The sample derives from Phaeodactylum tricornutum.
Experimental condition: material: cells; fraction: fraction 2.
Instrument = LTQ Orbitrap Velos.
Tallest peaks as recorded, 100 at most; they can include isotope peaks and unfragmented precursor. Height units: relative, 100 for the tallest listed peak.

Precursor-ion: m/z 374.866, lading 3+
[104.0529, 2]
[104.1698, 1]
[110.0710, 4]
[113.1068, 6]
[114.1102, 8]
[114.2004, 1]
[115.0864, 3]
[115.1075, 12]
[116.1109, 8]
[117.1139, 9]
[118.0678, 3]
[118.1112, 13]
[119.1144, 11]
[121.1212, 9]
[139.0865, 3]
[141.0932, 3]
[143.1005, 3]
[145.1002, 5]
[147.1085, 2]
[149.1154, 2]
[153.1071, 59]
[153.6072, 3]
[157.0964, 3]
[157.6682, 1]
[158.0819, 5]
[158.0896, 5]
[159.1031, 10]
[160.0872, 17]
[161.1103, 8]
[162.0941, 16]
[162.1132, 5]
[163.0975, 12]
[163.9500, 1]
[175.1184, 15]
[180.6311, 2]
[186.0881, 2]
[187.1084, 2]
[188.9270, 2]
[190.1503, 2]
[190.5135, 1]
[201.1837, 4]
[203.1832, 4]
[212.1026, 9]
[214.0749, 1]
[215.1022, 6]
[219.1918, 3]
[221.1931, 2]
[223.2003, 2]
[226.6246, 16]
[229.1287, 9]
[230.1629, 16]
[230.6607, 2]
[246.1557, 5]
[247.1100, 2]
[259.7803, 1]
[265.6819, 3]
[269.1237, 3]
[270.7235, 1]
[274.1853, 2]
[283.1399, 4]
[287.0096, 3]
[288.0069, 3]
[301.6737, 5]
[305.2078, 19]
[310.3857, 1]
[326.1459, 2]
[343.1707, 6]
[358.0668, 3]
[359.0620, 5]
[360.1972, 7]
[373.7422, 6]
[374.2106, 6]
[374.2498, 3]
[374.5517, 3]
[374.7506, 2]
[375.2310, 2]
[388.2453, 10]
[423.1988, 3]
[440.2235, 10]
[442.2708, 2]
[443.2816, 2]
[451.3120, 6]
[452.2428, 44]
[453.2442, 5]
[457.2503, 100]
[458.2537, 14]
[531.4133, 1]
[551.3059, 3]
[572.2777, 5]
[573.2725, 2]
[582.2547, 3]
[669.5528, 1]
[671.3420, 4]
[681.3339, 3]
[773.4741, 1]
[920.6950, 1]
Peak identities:
104.05 → M immonium
113.11 → tag reporter
114.11 → tag reporter
115.11 → tag reporter
116.11 → tag reporter
117.11 → tag reporter
118.11 → tag reporter
119.11 → tag reporter
121.12 → tag reporter
158.09 → y1-NH3
175.12 → y1
186.09 → internal NA
187.11 → internal VD-CO
212.10 → internal PN
215.10 → internal VD
229.13 → y4(2+)
246.16 → y2
283.14 → internal PNA
305.21 → whole tag
343.17 → y3-NH3
360.20 → y3
440.22 → y4-NH3
452.24 → b1
453.24 → b1 iso1
457.25 → y4
458.25 → y4 iso1
572.28 → y5
573.27 → y5 iso1
671.34 → y6
Rank 1: (itraq8)-M(ox)VDPNAR
Confidence: 99%
Mods: an iTRAQ 8-plex tag on the N-terminus and oxidation on M1; Theoretical neutral mass: 1121.5806 Da; Bonds covered: 6 of 6; Order not shown by the fragments: none